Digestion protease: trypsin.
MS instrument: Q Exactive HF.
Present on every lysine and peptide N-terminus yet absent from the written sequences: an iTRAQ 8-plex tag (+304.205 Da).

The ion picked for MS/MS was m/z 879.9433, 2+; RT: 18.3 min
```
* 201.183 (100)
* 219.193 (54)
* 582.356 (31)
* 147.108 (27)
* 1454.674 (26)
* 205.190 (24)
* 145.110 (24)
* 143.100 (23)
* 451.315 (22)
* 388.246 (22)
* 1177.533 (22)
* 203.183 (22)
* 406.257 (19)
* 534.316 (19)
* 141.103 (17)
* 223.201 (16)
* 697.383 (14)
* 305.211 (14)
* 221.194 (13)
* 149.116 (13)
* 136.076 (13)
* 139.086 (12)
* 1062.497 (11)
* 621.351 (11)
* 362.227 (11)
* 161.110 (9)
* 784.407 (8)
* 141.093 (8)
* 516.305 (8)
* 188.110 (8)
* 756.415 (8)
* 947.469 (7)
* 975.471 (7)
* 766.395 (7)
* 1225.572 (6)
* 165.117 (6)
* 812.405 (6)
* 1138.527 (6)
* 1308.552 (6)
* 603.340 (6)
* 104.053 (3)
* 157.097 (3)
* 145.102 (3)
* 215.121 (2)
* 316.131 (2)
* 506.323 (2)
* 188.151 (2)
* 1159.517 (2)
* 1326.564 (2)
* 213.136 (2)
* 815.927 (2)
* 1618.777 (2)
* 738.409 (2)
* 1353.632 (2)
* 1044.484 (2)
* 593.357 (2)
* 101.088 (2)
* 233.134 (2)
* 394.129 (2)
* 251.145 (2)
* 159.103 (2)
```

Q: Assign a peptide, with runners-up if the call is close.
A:
1. TQSYYDDMK (prob. 99%)

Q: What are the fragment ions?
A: 104.053 (immonium M) | 136.076 (immonium Y) | 305.211 (cleaved tag) | 406.257 (b1) | 451.315 (y1) | 506.323 (a2) | 516.305 (b2-H2O) | 534.316 (b2) | 582.356 (y2) | 593.357 (a3) | 603.340 (b3-H2O) | 621.351 (b3) | 697.383 (y3) | 756.415 (a4) | 766.395 (b4-H2O) | 784.407 (b4) | 812.405 (y4) | 947.469 (b5) | 975.471 (y5) | 1044.484 (b6-H2O) | 1062.497 (b6) | 1138.527 (y6) | 1159.517 (b7-H2O) | 1177.533 (b7) | 1225.572 (y7) | 1308.552 (b8) | 1353.632 (y8)